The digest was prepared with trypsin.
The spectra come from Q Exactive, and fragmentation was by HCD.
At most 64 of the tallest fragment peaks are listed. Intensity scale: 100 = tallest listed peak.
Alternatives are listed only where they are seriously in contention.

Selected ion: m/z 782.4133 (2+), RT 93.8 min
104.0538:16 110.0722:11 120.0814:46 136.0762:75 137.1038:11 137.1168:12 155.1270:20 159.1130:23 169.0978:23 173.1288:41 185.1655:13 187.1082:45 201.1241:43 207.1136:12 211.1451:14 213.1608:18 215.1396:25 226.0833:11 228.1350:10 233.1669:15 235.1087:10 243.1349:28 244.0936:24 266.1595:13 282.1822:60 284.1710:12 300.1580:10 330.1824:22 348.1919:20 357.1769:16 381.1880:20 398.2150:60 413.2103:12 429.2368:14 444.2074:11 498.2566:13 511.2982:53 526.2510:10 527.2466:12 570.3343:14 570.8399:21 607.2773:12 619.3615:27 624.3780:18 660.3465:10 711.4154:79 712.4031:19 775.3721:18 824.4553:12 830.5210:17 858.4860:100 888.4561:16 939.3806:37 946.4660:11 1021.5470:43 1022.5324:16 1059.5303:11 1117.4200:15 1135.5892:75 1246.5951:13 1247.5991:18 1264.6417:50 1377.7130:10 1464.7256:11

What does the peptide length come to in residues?
Length: 13 residues.

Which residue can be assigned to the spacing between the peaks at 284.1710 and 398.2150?
They sit 114.0440 apart, and that matches asparagine (N) (residue mass 114.0429).

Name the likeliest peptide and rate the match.
VSLENYFSLLNEK(+8) 99%

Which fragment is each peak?
858.4860: y7; 711.4154: y6; 1135.5892: y9; 136.0762: Y immonium; 398.2150: y3; 282.1822: b3-18; 511.2982: y4; 1264.6417: y10; 120.0814: F immonium; 187.1082: b2; 201.1241: internal SL; 1021.5470: y8; 173.1288: internal SL-28; 243.1349: internal LE; 215.1396: internal LE-28; 244.0936: internal EN; 159.1130: a2; 169.0978: b2-18; 330.1824: internal FSL-18; 155.1270: y1; 381.1880: y3-17; 348.1919: internal FSL; 624.3780: y5; 1247.5991: y10-17; 357.1769: internal LEN; 429.2368: b4; 266.1595: y2-18; 137.1168: y1-18; 207.1136: internal FS-28; 284.1710: y2; 1464.7256: y12; 444.2074: internal SLEN; 226.0833: internal EN-18; 228.1350: internal LN; 526.2510: b5-17; 235.1087: internal FS; 1377.7130: y11